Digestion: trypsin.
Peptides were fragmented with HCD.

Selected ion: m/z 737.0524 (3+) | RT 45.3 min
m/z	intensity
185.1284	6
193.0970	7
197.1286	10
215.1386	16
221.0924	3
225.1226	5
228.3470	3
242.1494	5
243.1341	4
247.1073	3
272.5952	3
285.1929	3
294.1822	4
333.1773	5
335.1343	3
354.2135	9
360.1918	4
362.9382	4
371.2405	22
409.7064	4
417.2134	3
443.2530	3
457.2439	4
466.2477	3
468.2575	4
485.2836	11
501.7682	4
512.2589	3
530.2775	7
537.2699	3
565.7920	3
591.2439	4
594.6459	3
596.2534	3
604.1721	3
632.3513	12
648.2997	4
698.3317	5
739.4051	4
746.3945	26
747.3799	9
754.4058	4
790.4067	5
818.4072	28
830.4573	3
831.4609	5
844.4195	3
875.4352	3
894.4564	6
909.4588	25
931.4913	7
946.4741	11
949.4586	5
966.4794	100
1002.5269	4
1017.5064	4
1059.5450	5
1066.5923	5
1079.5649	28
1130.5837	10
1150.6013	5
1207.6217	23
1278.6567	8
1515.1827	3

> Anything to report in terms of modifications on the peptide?
Yes, namely oxidation on M3.

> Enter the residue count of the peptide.
Number of residues: 21.

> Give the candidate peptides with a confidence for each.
{"VKM[Oxidation]DSGIALAGALGYNFNPVR": 0.99}

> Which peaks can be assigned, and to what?
371.2405 = y3 | 485.2836 = y4 | 632.3513 = y5 | 746.3945 = y6 | 909.4588 = y7 | 966.4794 = y8 | 1079.5649 = y9 | 1150.6013 = y10 | 1207.6217 = y11 | 1278.6567 = y12 | 818.4072 = b8 | 409.7064 = b8²⁺ | 931.4913 = b9 | 466.2477 = b9²⁺ | 1002.5269 = b10 | 501.7682 = b10²⁺ | 1059.5450 = b11 | 530.2775 = b11²⁺ | 1130.5837 = b12 | 565.7920 = b12²⁺ | 354.2135 = y3-NH3 | 468.2575 = y4-NH3 | 949.4586 = y8-NH3 | 754.4058 = b8-CH4SO | 457.2439 = b9-H2O²⁺ | 1066.5923 = b12-CH4SO | 185.1284 = internal IA | 193.0970 = internal GY-CO | 197.1286 = internal PV | 221.0924 = internal GY | 242.1494 = internal GIA | 335.1343 = internal GYN

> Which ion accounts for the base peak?
The identity of the m/z 966.4794 peak is y8: the last 8 residues (GYNFNPVR), charge 1+.